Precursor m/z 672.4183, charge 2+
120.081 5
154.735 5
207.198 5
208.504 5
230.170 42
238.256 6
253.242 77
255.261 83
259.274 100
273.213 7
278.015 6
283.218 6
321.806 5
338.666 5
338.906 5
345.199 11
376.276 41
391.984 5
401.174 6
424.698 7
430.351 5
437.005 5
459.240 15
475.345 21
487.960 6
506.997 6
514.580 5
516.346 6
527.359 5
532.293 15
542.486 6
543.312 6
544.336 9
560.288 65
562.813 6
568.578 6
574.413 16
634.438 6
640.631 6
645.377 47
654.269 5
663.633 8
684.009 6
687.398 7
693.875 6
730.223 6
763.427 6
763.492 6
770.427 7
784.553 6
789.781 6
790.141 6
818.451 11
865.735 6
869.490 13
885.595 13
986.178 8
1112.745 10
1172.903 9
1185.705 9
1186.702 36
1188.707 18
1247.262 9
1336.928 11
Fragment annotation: 230.17 -> cleaved tag | 345.20 -> b1+ | 376.28 -> y1+ | 459.24 -> b2+ | 475.35 -> y2+ | 532.29 -> a3+ | 560.29 -> b3+ | 574.41 -> y3+ | 770.43 -> b5+ | 784.55 -> y5+ | 869.49 -> b6+ | 885.60 -> y6+
Best hit: (+229.16)-DNTLPVVK(+229.16) [99%]
Formula: C55[13C]8H108N12[15N]2O17; Precursor error: -0.4 ppm; Explained intensity: 29%; Bonds covered: 6 of 7; Protein match: adenylate kinase (MGAL_10B065799, A0A8B6BEU5); Organism: Mytilus galloprovincialis

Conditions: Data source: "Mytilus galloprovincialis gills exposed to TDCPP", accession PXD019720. Sample organism: Mytilus galloprovincialis. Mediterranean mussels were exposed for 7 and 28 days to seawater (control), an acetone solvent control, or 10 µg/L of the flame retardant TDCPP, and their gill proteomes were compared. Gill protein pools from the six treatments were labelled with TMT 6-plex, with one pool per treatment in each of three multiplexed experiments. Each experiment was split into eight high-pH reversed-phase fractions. Sample details: run type: fraction series; material: gills; mixed conditions: control, solvent control (acetone) and TDCPP 10 µg/L at 7 and 28 days; extract: high pH reversed-phase peptide fraction; fraction: fraction 4. Digestion of the proteins employed trypsin. Spectra from LTQ Orbitrap Elite.